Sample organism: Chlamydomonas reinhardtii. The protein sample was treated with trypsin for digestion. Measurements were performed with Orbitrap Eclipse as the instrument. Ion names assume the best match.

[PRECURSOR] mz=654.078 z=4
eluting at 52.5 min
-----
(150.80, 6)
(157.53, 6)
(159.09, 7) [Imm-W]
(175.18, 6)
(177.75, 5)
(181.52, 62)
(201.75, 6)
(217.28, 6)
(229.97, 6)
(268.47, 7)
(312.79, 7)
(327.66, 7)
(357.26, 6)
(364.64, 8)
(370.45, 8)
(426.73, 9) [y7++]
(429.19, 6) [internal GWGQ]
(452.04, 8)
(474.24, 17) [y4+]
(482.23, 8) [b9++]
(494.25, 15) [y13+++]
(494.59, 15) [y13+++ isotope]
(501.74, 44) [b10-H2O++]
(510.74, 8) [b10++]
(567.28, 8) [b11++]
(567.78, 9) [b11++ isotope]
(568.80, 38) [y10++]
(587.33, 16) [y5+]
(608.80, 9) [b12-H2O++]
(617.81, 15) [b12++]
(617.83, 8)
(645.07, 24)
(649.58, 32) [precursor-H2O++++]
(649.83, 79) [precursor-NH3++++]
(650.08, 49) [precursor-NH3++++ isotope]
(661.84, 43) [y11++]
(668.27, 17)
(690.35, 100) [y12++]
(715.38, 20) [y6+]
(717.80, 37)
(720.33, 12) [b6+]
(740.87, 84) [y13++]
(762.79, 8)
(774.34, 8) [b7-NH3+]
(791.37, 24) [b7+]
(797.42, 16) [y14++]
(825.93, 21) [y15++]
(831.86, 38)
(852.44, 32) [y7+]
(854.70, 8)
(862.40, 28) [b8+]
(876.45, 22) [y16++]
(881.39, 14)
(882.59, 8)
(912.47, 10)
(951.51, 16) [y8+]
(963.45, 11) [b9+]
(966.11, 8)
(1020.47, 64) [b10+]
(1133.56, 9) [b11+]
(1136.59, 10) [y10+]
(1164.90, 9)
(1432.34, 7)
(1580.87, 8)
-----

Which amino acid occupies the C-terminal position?
Arginine, written R.

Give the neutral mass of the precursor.
The expression (m/z − 1.00728) × 4 evaluates to 2612.283 Da.

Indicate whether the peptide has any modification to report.
Negative.

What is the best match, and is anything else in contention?
DSFRDVAATGLTGWGQVHQLQGNR, 0.99

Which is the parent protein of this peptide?
PB1 domain-containing protein (CHLRE_10g430501v5, A0A2K3D9U2), residues 395 to 418.